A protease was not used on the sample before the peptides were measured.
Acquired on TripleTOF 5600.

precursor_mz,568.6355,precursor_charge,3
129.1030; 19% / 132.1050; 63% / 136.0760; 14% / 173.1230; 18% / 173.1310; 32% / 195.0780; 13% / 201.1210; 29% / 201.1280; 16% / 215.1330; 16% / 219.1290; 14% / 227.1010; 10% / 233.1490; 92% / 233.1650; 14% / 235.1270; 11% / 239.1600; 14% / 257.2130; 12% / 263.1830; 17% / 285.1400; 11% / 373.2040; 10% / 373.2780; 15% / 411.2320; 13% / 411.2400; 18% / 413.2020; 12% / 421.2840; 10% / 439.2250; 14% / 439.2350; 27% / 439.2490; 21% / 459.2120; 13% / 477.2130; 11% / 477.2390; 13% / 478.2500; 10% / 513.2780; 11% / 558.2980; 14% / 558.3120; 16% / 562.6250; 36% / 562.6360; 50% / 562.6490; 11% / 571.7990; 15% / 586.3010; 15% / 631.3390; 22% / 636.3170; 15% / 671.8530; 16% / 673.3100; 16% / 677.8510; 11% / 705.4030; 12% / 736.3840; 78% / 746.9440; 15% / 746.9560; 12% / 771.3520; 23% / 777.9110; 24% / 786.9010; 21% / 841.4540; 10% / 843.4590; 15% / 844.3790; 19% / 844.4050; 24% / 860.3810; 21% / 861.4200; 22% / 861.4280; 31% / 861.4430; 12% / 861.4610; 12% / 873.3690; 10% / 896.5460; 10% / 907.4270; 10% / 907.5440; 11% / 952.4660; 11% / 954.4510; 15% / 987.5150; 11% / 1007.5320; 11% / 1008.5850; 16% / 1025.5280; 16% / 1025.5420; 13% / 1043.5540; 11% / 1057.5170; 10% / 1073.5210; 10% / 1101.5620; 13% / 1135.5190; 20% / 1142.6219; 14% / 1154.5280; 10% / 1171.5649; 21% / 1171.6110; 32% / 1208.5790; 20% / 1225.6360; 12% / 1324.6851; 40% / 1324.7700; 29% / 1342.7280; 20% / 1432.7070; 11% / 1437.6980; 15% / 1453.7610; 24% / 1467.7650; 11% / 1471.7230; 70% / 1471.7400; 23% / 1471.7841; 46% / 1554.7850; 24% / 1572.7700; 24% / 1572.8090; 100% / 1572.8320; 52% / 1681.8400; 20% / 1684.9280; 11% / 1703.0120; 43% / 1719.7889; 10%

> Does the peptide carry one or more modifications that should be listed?
No.

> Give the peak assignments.
1572.81 b15+
233.15 y2+
736.38 b14++
562.64 prec-H2O+++
1324.69 b13-H2O+
173.13 a2+
201.12 b2+
1453.76 b14-H2O+
777.91 b15-H2O++
1554.79 b15-H2O+
844.41 b8+
1471.74 b14+
786.90 b15++
1342.73 b13+
1025.53 b10-H2O+
671.85 b13++
586.30 b5+
571.80 b11++
439.23 b4+
558.30 a5+
1101.56 y11-NH3+
411.23 a4+
1225.64 b12-H2O+

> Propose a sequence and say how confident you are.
{"SLTHFSNGKAVTVETL": 0.99}